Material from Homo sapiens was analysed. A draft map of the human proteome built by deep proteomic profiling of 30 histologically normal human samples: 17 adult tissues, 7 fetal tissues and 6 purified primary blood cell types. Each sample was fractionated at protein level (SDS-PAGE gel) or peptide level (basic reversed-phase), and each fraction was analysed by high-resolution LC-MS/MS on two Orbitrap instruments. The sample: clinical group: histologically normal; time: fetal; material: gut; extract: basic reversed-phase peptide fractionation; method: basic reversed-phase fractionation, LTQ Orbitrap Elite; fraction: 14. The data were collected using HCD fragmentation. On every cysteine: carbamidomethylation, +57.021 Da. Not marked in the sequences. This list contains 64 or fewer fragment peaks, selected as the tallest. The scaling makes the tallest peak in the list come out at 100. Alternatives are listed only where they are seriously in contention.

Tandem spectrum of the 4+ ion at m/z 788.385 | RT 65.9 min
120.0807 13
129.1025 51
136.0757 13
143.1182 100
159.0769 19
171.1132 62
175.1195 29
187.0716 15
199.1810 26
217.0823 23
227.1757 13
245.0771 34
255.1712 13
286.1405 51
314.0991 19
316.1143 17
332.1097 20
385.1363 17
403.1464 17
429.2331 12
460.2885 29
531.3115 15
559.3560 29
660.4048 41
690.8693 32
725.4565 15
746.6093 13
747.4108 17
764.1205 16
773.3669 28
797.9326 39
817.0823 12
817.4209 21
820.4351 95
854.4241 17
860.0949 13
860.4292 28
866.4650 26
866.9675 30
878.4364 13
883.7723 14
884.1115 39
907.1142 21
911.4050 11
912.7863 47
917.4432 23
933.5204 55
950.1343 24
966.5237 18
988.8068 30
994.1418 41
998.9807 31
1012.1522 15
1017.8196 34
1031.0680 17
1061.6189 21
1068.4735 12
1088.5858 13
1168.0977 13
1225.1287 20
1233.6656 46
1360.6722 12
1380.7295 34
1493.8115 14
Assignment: VADESAENCDKSLHTLFGDKLCTVATLR [secure, 99%]
PTMs: only the fixed ones | Formula: C132H216N38O47S2 | Bonds covered: 21 of 27 | Source protein: Albumin (ALB, P02768)
Peak annotations:
- y1 +R, 175.1195
- y4 +ATL, 460.2885
- y5 +V, 559.3560
- y6 +T, 660.4048
- y7 +C, 820.4351
- y8 +L, 933.5204
- y9 +K, 1061.6189
- y9^2, 531.3115
- y11 +GD, 1233.6656
- y12 +F, 1380.7295
- y12^2, 690.8693
- y13 +L, 1493.8115
- y13^2, 747.4108
- y14^2 +T, 797.9326
- y15^2 +H, 866.4650
- y17^2 +SL, 966.5237
- y20^2 +CDK, 1168.0977
- y21^2 +N, 1225.1287
- y21^3, 817.0823
- y22^3 +E, 860.0949
- y23^3 +A, 883.7723
- y24^3 +S, 912.7863
- y26^3 +DE, 994.1418
- y27^3 +A, 1017.8196
- b2 +VA, 171.1132
- b3 +D, 286.1405
- a2, 143.1182
- int(SA), 159.0769
- int(AD), 187.0716
- int(ES), 217.0823
- int(DE), 245.0771
- int(DES-H2O), 314.0991
- int(ADE), 316.1143
- int(DES), 332.1097
- int(ADES), 403.1464
- F immonium, 120.0807
- y21^3+i, 817.4209
- y22^3+i, 860.4292
- y15^2+i, 866.9675
- y23^3+i, 884.1115